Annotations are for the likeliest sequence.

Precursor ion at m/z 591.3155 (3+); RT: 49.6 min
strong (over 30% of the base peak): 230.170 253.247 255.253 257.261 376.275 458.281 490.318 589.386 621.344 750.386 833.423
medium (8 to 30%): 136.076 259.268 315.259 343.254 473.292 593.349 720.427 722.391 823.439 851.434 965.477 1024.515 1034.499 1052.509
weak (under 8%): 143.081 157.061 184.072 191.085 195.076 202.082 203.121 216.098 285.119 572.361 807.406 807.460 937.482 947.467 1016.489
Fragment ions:
136.076  Y immonium
184.072  internal NS-H2O
202.082  internal NS
216.098  internal TN
230.170  intact tag
315.259  a1
343.254  b1
376.275  y1
458.281  b2
473.292  y2-NH3
490.318  y2
572.361  y3-NH3
589.386  y3
593.349  a3
621.344  b3
720.427  y4
722.391  a4
750.386  b4
807.460  y5
823.439  a5
833.423  b5-H2O
851.434  b5
937.482  a6
947.467  b6-H2O
965.477  b6
1024.515  a7
1034.499  b7-H2O
1052.509  b7
Likeliest peptide: [+229.1629]-IDYETNSMVNK[+229.1629]
Confidence: confident
Elemental formula: C71[13C]8H128N16[15N]2O25S
Calculated monoisotopic mass: 1770.9228 Da
Mass error: +1.1 ppm
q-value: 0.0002
Source protein: Albumin-2 (P08688)
Position in protein: 144-154
Protein's organism: Pisum sativum
Neutral mass: 1770.925 Da
Order not shown by the fragments: none

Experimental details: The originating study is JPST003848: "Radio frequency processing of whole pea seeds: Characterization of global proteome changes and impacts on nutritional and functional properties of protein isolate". Biological source: Lathyrus oleraceus subsp. oleraceus. Recorded for this sample: material: seed protein isolate. The peptides come from proteins digested with trypsin. The spectra were recorded on Q Exactive.